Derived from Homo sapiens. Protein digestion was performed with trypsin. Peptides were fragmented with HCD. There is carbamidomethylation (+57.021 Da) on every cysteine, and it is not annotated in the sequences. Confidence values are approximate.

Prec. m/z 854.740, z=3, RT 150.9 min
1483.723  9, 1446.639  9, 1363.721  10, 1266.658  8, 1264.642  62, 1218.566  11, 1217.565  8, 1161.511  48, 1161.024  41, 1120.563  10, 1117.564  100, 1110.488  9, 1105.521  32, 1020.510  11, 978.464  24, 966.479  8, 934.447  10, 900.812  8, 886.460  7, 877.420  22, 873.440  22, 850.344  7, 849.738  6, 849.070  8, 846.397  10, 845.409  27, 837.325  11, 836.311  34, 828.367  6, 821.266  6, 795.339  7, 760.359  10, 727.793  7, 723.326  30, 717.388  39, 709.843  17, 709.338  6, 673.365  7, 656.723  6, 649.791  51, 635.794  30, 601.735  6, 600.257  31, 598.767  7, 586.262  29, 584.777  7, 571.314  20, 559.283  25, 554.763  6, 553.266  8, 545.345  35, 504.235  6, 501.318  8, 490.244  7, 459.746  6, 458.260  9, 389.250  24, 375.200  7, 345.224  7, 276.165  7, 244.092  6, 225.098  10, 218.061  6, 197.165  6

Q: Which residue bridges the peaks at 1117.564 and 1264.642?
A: For a gap of 147.078, the match is phenylalanine (F), with residue mass 147.068.

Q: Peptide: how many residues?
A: A total of 20 residues.

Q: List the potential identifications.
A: {"KITDCFHCHVFPFLQQEEAR": "near certain, 99%"}

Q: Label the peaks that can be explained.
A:
375.200,y3
504.235,y4
760.359,y6
873.440,y7
1020.510,y8
1117.564,y9
559.283,y9(2+)
1264.642,y10
1110.488,y17(2+)
1161.024,y18(2+)
1217.565,y19(2+)
458.260,b4
600.257,b9(2+)
649.791,b10(2+)
723.326,b11(2+)
1483.723,y12-NH3
849.070,precursor-NH3(3+)

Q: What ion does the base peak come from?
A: m/z 1117.564 represents y9, namely the last 9 residues (PFLQQEEAR), charge 1+.

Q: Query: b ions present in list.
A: b4, b9, b10 and b11.

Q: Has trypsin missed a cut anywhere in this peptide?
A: Count: 1. Location: after K1.

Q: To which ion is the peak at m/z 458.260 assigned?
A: m/z 458.260 = b4; the first 4 residues (KITD), charge 1+.